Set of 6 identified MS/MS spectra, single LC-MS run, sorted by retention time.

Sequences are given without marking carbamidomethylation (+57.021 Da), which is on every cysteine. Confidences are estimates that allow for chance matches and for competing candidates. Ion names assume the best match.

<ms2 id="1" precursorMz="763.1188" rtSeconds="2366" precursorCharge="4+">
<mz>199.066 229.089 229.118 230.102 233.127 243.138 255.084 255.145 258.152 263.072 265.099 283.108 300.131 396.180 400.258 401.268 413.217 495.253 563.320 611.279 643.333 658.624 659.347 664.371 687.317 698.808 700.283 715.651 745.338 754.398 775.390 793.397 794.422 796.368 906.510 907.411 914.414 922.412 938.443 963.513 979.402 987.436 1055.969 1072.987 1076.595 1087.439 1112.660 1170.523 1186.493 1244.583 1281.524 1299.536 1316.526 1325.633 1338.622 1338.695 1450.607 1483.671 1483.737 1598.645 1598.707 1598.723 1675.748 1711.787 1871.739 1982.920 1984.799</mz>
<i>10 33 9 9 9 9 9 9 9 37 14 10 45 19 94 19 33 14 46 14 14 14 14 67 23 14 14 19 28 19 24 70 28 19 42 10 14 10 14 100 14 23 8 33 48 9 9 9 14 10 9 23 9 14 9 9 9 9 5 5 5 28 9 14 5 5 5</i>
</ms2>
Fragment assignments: 229.089 is b(2) | 229.118 is internal ID | 243.138 is internal EI | 263.072 is internal DM[Oxidation] | 283.108 is b(3)-NH3 | 300.131 is b(3) | 396.180 is b(4)-NH3 | 400.258 is y(4) | 401.268 is y(4) 13C | 413.217 is b(4) | 495.253 is b(5)-NH3 | 563.320 is y(5) | 664.371 is y(6) | 775.390 is y(7)-H2O | 793.397 is y(7) | 906.510 is y(8) | 938.443 is b(9)-H2O | 963.513 is y(9) | 987.436 is b(17)++ | 1076.595 is y(10) | 1325.633 is b(23)++ | 1338.622 is b(12)-NH3 | 1338.695 is y(12) | 1598.707 is b(14) | 1711.787 is b(15)
Suggested sequence: NNAIVCNIGHFDNEIDM[Oxidation]LGLETYPGVK
Chance of being right: 0.90
Runners-up: none
Theoretical neutral mass: 3048.4321 Da
Precursor error: +4.6 ppm
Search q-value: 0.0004

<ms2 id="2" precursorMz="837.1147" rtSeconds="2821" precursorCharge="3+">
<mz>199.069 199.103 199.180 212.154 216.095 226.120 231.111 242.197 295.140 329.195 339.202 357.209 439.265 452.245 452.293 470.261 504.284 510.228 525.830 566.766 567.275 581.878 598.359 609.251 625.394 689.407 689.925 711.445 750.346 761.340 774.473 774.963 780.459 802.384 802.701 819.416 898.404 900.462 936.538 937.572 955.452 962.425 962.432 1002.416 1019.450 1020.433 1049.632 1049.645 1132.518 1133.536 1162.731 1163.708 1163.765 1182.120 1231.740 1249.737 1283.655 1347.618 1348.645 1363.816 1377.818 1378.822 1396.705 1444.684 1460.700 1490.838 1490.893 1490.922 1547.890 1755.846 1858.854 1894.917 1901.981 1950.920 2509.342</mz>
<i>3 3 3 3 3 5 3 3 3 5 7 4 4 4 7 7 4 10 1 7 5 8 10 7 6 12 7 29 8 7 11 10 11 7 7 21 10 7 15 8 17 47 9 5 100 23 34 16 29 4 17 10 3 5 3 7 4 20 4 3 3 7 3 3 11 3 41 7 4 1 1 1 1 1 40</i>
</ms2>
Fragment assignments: 216.095 is internal SQ | 226.120 is internal PQ | 339.202 is internal LPQ | 357.209 is y(3)-NH3 | 452.293 is internal ILPQ | 470.261 is internal LQDI | 510.228 is y(9)++ | 566.766 is y(10)++ | 567.275 is y(10)++ 13C | 581.878 is b(10)++ | 598.359 is b(5) | 625.394 is b(11)++ | 689.407 is b(12)++ | 711.445 is b(6) | 750.346 is y(6) | 774.473 is b(14)++ | 774.963 is b(14)++ 13C | 936.538 is b(8) | 955.452 is y(9)-CH4SO | 962.425 is y(8) | 1002.416 is y(9)-NH3 | 1019.450 is y(9) | 1049.632 is b(9) | 1132.518 is y(10) | 1133.536 is y(10) 13C | 1162.731 is b(10) | 1182.120 is b(21)++ | 1231.740 is b(11)-H2O | 1249.737 is b(11) | 1347.618 is y(12) | 1377.818 is b(12) | 1396.705 is y(13)-CH4SO | 1460.700 is y(13) | 1490.893 is b(13) | 1547.890 is b(14) | 1894.917 is y(17)-NH3 | 2509.342 is precursor
Suggested sequence: KLQDILPQIISQLGPDNM[Oxidation]DNLK
Chance of being right: 0.99
Runners-up: none
Theoretical neutral mass: 2508.3258 Da
Precursor error: -1.4 ppm
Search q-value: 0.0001

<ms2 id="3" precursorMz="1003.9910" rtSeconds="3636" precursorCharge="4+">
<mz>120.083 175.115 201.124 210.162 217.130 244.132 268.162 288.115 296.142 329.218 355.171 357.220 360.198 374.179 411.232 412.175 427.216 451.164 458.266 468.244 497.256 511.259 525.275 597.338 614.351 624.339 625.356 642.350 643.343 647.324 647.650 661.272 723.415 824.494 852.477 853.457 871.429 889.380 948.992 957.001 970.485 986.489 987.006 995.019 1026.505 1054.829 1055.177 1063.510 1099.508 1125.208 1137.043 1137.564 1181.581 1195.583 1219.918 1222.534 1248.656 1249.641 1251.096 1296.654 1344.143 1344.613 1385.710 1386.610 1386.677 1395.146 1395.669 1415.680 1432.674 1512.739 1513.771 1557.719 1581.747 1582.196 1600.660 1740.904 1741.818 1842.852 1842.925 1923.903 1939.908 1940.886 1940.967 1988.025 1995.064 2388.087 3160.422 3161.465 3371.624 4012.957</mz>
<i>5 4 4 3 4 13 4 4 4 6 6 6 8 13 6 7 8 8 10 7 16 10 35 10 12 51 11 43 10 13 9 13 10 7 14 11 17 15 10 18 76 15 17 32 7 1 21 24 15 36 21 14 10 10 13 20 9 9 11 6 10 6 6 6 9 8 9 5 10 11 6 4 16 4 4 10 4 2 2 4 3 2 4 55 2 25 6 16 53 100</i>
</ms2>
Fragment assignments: 120.083 is imm. F | 175.115 is y(1) | 201.124 is internal SI | 244.132 is b(3) | 268.162 is internal GLP | 288.115 is internal ETG | 329.218 is a(4) | 357.220 is b(4) | 360.198 is y(3) | 497.256 is y(4) | 511.259 is b(6)-H2O | 614.351 is a(7) | 624.339 is b(7)-H2O | 642.350 is b(7) | 643.343 is b(7) 13C | 647.324 is y(17)+++ | 647.650 is y(17)+++ 13C | 723.415 is y(6) | 824.494 is a(9) | 852.477 is b(9) | 970.485 is y(17)++ | 1026.505 is y(18)-NH3++ | 1063.510 is y(19)++ | 1137.043 is y(20)++ | 1248.656 is y(10) | 1249.641 is y(10) 13C | 1251.096 is y(22)++ | 1344.143 is y(24)++ | 1385.710 is y(11) | 1512.739 is b(15) | 1513.771 is y(12) | 1581.747 is b(30)++ | 1740.904 is b(17) | 1842.925 is y(16) | 1939.908 is y(17) | 1940.886 is y(17) 13C | 2388.087 is y(21) | 3161.465 is y(28) | 3371.624 is y(30) | 4012.957 is precursor
Suggested sequence: GVSIDGLPLPFETGEIDFGEPGTNGQHSFYQLIHQGR
Chance of being right: 0.98
Runners-up: none
Theoretical neutral mass: 4011.9391 Da
Precursor error: -1.1 ppm
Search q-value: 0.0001

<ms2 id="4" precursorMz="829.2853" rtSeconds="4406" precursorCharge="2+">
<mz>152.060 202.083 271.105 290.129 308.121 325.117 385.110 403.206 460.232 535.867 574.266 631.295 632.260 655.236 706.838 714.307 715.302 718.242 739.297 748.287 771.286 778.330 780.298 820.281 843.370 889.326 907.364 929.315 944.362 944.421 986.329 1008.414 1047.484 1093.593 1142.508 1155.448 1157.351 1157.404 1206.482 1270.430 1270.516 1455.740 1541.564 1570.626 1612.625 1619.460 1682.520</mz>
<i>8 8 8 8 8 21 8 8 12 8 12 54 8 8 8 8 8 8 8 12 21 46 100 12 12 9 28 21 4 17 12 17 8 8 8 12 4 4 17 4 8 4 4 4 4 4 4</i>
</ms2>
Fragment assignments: 403.206 is y(5) | 460.232 is y(6) | 574.266 is y(8) | 631.295 is y(9) | 655.236 is y(15)-H2O++ | 778.330 is y(10) | 780.298 is precursor-H3PO4++ | 820.281 is precursor-H2O++ | 843.370 is y(11)-CH4SO | 907.364 is y(11) | 929.315 is b(8)-H3PO4 | 944.421 is y(12)-CH4SO | 986.329 is b(9)-H3PO4 | 1008.414 is y(12) | 1155.448 is y(13) | 1157.404 is b(12)-H3PO4 | 1206.482 is y(14)-CH4SO | 1270.516 is y(14)
Suggested sequence: S[Phospho]YGDM[Oxidation]TEM[Oxidation]GGGGGGGGR
Chance of being right: 0.90
Runners-up: SY[Phospho]GDM[Oxidation]TEM[Oxidation]GGGGGGGGR - 0.10
Theoretical neutral mass: 1656.5546 Da
Precursor error: +0.9 ppm

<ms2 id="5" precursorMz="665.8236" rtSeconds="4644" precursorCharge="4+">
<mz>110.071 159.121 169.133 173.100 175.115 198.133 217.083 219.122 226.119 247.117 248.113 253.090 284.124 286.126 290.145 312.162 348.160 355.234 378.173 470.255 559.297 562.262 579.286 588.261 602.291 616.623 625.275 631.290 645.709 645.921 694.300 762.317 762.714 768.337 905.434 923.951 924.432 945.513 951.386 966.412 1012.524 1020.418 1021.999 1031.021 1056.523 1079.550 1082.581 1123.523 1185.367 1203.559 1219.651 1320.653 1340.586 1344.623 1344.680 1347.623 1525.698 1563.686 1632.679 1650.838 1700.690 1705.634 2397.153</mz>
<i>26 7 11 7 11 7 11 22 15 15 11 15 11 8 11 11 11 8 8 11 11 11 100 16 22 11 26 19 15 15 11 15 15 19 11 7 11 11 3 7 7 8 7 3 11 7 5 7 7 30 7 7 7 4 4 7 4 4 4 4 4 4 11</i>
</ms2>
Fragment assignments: 110.071 is imm. H | 175.115 is y(1) | 219.122 is a(2) | 226.119 is internal PQ | 247.117 is b(2) | 253.090 is internal HD | 290.145 is y(5)++ | 348.160 is a(3) | 355.234 is internal QLL | 378.173 is y(3)-NH3 | 470.255 is internal LDQL | 562.262 is y(5)-NH3 | 579.286 is y(5) | 602.291 is y(10)++ | 625.275 is internal PQFHD | 694.300 is y(6) | 905.434 is y(15)++ | 966.412 is b(8) | 1021.999 is y(17)-NH3++ | 1203.559 is y(10) | 1320.653 is b(11) | 1340.586 is y(11) | 2397.153 is y(20)-NH3
Suggested sequence: M[Oxidation]VEPQHLDQLLHPQFHDPSGYR
Chance of being right: 0.90
Runners-up: none
Theoretical neutral mass: 2659.2602 Da
Precursor error: +1.9 ppm
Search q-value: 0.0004

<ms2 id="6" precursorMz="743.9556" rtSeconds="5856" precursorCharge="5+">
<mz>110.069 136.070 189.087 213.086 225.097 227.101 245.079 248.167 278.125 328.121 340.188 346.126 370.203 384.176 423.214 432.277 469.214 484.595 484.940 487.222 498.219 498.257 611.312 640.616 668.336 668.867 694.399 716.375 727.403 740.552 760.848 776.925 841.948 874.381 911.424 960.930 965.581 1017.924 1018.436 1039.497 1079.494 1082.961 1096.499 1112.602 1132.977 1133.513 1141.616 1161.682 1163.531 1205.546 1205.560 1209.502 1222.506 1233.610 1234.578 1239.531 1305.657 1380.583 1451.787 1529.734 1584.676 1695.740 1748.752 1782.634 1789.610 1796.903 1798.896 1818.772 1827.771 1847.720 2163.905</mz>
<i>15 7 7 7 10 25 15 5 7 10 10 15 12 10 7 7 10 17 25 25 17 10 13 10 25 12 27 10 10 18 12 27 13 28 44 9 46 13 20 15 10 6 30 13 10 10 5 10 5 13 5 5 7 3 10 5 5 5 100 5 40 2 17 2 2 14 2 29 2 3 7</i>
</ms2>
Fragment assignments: 110.069 is imm. H | 225.097 is internal SH | 227.101 is internal PE | 245.079 is internal ED | 248.167 is y(2) | 340.188 is internal PEL | 346.126 is internal TDE | 432.277 is y(4) | 484.595 is y(13)+++ | 487.222 is internal PELM[Oxidation] | 498.219 is b(4) | 611.312 is b(5) | 640.616 is b(18)+++ | 668.336 is b(6) | 668.867 is y(12)-H2O++ | 740.552 is precursor-NH3^5 | 776.925 is y(14)++ | 874.381 is b(16)++ | 911.424 is b(9) | 965.581 is y(9) | 1017.924 is b(19)++ | 1018.436 is b(19)++ 13C | 1039.497 is b(10) | 1079.494 is b(11)-NH3 | 1096.499 is b(11) | 1112.602 is y(10) | 1132.977 is b(21)++ | 1161.682 is y(11)-CH4SO | 1380.583 is b(13) | 1451.787 is y(13) | 1584.676 is b(15) | 1796.903 is y(16) | 1818.772 is b(17) | 2163.905 is b(20)
Suggested sequence: RPEDIGAGDQGHM[Oxidation]FGYATDETPELM[Oxidation]PLSHVLATK
Chance of being right: 0.99
Runners-up: none
Theoretical neutral mass: 3714.7294 Da
Precursor error: +3.3 ppm
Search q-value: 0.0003

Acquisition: The analysed material came from Arabidopsis thaliana. The study examines how the Raf-like kinases Raf36 and Raf22, which act downstream of SnRK2 kinases, shape abscisic acid (ABA) signalling in Arabidopsis. Phosphoproteomes of wild-type and raf22raf36-1 double mutant plants were compared to find proteins phosphorylated downstream of these kinases. The peptides come from proteins digested with trypsin. Acquisition was done on TripleTOF 5600.